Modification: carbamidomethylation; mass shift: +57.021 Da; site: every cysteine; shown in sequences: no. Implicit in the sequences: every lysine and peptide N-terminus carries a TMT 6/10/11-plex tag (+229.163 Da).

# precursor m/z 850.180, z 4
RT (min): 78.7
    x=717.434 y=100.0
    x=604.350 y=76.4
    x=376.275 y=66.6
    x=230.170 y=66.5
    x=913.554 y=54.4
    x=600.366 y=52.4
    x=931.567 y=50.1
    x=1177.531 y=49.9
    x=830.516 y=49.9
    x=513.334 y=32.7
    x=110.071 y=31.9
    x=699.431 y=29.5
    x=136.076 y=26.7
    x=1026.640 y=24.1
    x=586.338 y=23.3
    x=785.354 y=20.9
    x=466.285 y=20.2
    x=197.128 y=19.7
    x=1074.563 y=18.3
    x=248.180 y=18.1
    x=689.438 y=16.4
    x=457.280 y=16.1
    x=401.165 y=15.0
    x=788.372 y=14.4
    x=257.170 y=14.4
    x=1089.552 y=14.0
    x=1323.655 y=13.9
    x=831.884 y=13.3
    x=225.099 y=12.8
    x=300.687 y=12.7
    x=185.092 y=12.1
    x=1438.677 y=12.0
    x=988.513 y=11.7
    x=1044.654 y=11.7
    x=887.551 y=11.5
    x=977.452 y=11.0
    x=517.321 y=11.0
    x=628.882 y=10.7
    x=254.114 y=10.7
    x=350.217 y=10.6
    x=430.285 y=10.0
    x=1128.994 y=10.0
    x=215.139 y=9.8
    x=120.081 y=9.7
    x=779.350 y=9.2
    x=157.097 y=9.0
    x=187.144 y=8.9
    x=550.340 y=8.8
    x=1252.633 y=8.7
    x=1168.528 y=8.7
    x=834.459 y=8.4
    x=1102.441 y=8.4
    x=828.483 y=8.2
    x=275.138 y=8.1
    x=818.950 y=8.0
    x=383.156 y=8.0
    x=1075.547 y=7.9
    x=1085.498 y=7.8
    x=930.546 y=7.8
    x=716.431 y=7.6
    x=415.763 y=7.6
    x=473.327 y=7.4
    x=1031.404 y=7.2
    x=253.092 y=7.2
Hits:
* SLSSILTLPSSEYQSHDAYTCEVSHK (confidence 99%)
Matched intensity: 83%
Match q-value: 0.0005
Measured neutral mass: 3396.691 Da
Peptide ends: one end was not made by the enzyme
Marked peaks:
    x=717.434 y=100.0 b5
    x=604.350 y=76.4 b4
    x=376.275 y=66.6 y1
    x=230.170 y=66.5 intact tag
    x=913.554 y=54.4 b7-H2O
    x=600.366 y=52.4 y3
    x=931.567 y=50.1 b7
    x=1177.531 y=49.9 y18++
    x=830.516 y=49.9 b6
    x=513.334 y=32.7 y2
    x=110.071 y=31.9 Imm-H
    x=699.431 y=29.5 y4
    x=136.076 y=26.7 Imm-Y
    x=1026.640 y=24.1 b8-H2O
    x=586.338 y=23.3 b4-H2O
    x=785.354 y=20.9 y18+++
    x=466.285 y=20.2 unassigned
    x=197.128 y=19.7 int LT-H2O
    x=1074.563 y=18.3 unassigned
    x=248.180 y=18.1 unassigned
    x=689.438 y=16.4 a5
    x=457.280 y=16.1 unassigned
    x=401.165 y=15.0 int PSSE
    x=788.372 y=14.4 y11++
    x=257.170 y=14.4 y2++
    x=1089.552 y=14.0 y7
    x=1323.655 y=13.9 y9
    x=831.884 y=13.3 y12++
    x=225.099 y=12.8 int SH
    x=300.687 y=12.7 y3++
    x=185.092 y=12.1 int PS
    x=1438.677 y=12.0 y10
    x=988.513 y=11.7 y6
    x=1044.654 y=11.7 b8
    x=887.551 y=11.5 unassigned
    x=977.452 y=11.0 y14++
    x=517.321 y=11.0 b3
    x=628.882 y=10.7 unassigned
    x=254.114 y=10.7 unassigned
    x=350.217 y=10.6 y4++
    x=430.285 y=10.0 b2
    x=1128.994 y=10.0 y17++
    x=215.139 y=9.8 int LT
    x=120.081 y=9.7 unassigned
    x=779.350 y=9.2 unassigned
    x=157.097 y=9.0 int PS-CO
    x=187.144 y=8.9 int LT-CO
    x=550.340 y=8.8 unassigned
    x=1252.633 y=8.7 y8
    x=1168.528 y=8.7 y18-H2O++
    x=834.459 y=8.4 unassigned
    x=1102.441 y=8.4 unassigned
    x=828.483 y=8.2 y5
    x=275.138 y=8.1 unassigned
    x=818.950 y=8.0 unassigned
    x=383.156 y=8.0 unassigned
    x=1075.547 y=7.9 unassigned
    x=1085.498 y=7.8 y16++
    x=930.546 y=7.8 unassigned
    x=716.431 y=7.6 unassigned
    x=415.763 y=7.6 unassigned
    x=473.327 y=7.4 unassigned
    x=1031.404 y=7.2 unassigned
    x=253.092 y=7.2 int HD

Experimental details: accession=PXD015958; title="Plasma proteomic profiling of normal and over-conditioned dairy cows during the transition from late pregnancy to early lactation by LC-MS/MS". Species sampled: Bos taurus. The sample: strain: Holstein; material: blood plasma. The proteins were cleaved with trypsin. Instrument used: Q Exactive Plus.